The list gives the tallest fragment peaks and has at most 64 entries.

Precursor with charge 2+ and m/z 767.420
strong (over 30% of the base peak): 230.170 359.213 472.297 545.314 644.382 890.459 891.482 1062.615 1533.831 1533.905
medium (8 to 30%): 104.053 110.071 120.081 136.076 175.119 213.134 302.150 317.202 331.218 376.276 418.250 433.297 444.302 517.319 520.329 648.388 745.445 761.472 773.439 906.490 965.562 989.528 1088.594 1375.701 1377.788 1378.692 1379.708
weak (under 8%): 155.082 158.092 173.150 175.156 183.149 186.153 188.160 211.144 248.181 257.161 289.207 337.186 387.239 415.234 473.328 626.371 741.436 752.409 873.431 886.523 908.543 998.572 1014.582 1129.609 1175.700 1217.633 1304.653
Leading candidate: (tmt)-SEVVPLSGMMVR
Confidence: 0.99
Other contenders: none in contention
PTMs: a TMT 6/10/11-plex tag on the N-terminus
Theoretical neutral mass: 1532.8258 Da
Bonds covered: 8 of 11
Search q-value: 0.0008
Precursor neutral mass: 1532.825 Da
Order not shown by the fragments: L6-G8, M10-V11
Ions assigned: whole tag = 230.170, prec = 1533.831, b4 = 644.382, b3 = 545.314, y8 = 890.459, y1 = 175.119, y9 = 989.528, a3 = 517.319, a2 = 418.250, y10 = 1088.594, b1 = 317.202, imm. M = 104.053, b8 = 998.572, b4-H2O = 626.371, b5 = 741.436, y8-NH3 = 873.431, y11 = 1217.633, b9 = 1129.609, y2-NH3 = 257.161, a1 = 289.207, y1-NH3 = 158.092

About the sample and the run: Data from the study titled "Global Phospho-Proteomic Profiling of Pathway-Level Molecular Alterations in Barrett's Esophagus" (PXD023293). Organism of origin: Homo sapiens. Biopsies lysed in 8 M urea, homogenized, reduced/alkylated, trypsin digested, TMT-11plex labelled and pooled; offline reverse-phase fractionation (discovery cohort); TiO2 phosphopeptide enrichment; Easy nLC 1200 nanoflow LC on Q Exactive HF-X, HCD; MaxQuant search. Conditions of this sample: material: esophageal biopsy; multiplexed: Barrett's esophagus, paired adjacent normal and non-Barrett's control biopsies. Enzyme: trypsin. Instrument of acquisition: Q Exactive HF-X. Multiply charged fragments may be listed at their singly charged m/z, since the data were charge-deconvoluted.